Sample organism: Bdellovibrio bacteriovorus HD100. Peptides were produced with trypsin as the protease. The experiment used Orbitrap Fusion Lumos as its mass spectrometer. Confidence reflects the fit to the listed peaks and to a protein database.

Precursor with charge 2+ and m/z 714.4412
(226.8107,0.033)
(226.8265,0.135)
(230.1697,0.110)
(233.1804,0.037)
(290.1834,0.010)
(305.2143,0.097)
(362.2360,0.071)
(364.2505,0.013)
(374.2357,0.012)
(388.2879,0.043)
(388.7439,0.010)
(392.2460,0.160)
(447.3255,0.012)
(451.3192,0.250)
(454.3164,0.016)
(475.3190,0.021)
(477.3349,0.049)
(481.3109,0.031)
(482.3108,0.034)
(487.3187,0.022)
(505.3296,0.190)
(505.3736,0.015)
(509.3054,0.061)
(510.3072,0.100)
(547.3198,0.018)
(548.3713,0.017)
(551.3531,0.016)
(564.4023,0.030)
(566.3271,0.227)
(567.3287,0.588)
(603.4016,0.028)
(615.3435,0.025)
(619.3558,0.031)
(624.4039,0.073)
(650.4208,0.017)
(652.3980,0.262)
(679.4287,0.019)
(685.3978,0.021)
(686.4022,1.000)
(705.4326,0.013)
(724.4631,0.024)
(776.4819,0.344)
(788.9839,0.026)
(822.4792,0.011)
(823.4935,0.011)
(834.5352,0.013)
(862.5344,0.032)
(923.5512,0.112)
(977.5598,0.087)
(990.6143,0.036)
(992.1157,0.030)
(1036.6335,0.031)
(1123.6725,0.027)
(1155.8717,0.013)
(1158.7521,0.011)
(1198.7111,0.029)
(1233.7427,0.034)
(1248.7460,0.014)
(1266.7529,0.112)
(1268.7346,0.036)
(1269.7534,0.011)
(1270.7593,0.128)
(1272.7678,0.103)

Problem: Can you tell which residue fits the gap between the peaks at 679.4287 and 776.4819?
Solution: It works out to 97.0532, which fits proline (P) (residue mass 97.0528).

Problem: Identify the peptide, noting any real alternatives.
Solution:
- (tmtpro)-SIFPIDK(tmtpro) (prob. 0.99)

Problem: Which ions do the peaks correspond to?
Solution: y1 = 451.3192 | y3 = 679.4287 | y4 = 776.4819 | y4^2+ = 388.7439 | y5 = 923.5512 | y6 = 1036.6335 | b1 = 392.2460 | b2 = 505.3296 | b3 = 652.3980 | b5 = 862.5344 | b6 = 977.5598 | y6-NH3^2+ = 510.3072 | b2-H2O = 487.3187 | a1 = 364.2505 | a2 = 477.3349 | a3 = 624.4039 | a5 = 834.5352 | precursor-H2O^2+ = 705.4326 | cleaved tag = 305.2143

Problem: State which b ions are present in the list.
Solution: b1, b2, b3, b5 and b6.

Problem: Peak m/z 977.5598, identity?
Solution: The ion b6 accounts for m/z 977.5598: the first 6 residues (SIFPID), charge 1+.

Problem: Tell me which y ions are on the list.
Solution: y1, y3, y4, y5 and y6.